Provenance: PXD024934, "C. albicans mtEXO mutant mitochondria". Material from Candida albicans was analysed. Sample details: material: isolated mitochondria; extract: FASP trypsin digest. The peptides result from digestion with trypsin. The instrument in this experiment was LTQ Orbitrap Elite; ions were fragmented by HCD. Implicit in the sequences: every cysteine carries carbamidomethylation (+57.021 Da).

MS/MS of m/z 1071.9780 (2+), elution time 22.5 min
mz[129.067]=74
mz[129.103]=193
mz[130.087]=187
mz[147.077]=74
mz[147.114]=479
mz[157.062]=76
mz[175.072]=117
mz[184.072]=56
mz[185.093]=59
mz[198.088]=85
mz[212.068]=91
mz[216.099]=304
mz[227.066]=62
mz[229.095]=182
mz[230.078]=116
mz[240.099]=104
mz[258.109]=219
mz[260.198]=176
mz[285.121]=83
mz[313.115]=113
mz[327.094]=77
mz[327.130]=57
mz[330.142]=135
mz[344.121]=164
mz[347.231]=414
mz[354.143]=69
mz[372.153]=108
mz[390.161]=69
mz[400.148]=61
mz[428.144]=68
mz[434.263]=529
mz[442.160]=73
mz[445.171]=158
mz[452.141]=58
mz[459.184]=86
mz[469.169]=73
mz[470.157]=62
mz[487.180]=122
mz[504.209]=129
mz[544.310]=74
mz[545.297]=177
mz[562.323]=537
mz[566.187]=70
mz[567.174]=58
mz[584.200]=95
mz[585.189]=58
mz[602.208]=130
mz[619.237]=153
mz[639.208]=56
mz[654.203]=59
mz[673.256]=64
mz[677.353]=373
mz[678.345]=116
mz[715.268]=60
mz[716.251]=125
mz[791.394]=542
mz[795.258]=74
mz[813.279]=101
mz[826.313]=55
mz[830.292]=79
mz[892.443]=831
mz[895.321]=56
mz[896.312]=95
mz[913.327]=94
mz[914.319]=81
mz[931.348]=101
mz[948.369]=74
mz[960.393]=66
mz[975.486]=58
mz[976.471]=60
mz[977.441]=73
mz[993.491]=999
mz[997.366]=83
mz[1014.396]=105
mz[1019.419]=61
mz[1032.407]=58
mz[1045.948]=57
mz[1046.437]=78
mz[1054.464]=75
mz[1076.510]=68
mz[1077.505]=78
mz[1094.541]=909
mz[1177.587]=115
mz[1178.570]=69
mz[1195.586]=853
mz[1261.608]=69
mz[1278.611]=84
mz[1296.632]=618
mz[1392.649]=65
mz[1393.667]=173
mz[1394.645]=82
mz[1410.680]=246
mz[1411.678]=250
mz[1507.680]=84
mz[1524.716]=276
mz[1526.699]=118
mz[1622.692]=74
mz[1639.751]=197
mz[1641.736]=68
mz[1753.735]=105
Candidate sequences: {"SSTNNDNNTTTTTNDQSSIK": 0.99}
Mods: none | Molecular formula: C81H135N27O41 | Calculated mass: 2141.9309 Da | Error: +4.9 ppm | Bonds covered: 17 of 19 | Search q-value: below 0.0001 | From protein: Mitochondrial import inner membrane translocase subunit TIM23 (TIM23, Q59YG5) | Measured neutral mass: 2141.941 Da
Peak labels: {"y1-H2O": 129.103, "y1-NH3": 130.087, "a2": 147.077, "y1": 147.114, "b2-H2O": 157.062, "b2": 175.072, "internal-TN-H2O": 198.088, "internal-TN": 216.099, "internal-NN": 229.095, "internal-ND": 230.078, "b3-H2O": 258.109, "y2": 260.198, "internal-TNN": 330.142, "internal-NND": 344.121, "y3": 347.231, "b4-H2O": 372.153, "b4": 390.161, "y4": 434.263, "internal-TNND": 445.171, "internal-TNDQ": 459.184, "b5-NH3": 487.180, "b5": 504.209, "y5-H2O": 544.310, "y5-NH3": 545.297, "y5": 562.323, "b6-NH3": 602.208, "b6": 619.237, "y6": 677.353, "b7-H2O": 715.268, "b7-NH3": 716.251, "y7": 791.394, "b8-NH3": 830.292, "y8": 892.443, "b9-NH3": 931.348, "b9": 948.369, "y9-H2O": 975.486, "y9-NH3": 976.471, "y9": 993.491, "y10-NH3": 1077.505, "y10": 1094.541, "y11-H2O": 1177.587, "y11-NH3": 1178.570, "y11": 1195.586, "y12": 1296.632, "y13": 1410.680, "y13 isotope": 1411.678, "y14": 1524.716, "y15": 1639.751}